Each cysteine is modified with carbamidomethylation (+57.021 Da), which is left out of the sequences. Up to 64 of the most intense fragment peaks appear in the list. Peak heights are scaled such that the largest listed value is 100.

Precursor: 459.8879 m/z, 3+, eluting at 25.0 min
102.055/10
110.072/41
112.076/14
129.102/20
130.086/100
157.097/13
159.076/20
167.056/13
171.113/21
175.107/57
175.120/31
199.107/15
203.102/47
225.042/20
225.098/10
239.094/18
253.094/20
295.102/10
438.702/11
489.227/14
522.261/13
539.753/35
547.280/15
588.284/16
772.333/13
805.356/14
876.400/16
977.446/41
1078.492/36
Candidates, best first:
* TTPTTAEEDKER - 99%
Elemental formula: C55H92N16O25 | Theoretical neutral mass: 1376.6420 Da | Precursor error: -0.1 ppm | Intensity explained: 54% | Bonds covered: 7 of 11 | From protein: m7GpppN-mRNA hydrolase NUDT17 (Nudt17, Q9CWD3) | Residues: 267-278 | Taxon: Mus musculus
What each peak is: a2 (175.107), b2 (203.102), y8 (977.446), y9 (1078.492), y9 2+ (539.753), y1 (175.120), internal TP-CO (171.113), y10 2+ (588.284), y7 (876.400), internal TP (199.107), y4 (547.280), y8 2+ (489.227), y6 (805.356), y7 2+ (438.702), immonium E (102.055)

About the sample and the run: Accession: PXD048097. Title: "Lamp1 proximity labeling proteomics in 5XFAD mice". Sampled organism(s): Mus musculus. The protease used was trypsin. Acquisition details: instrument Q Exactive, fragmentation HCD.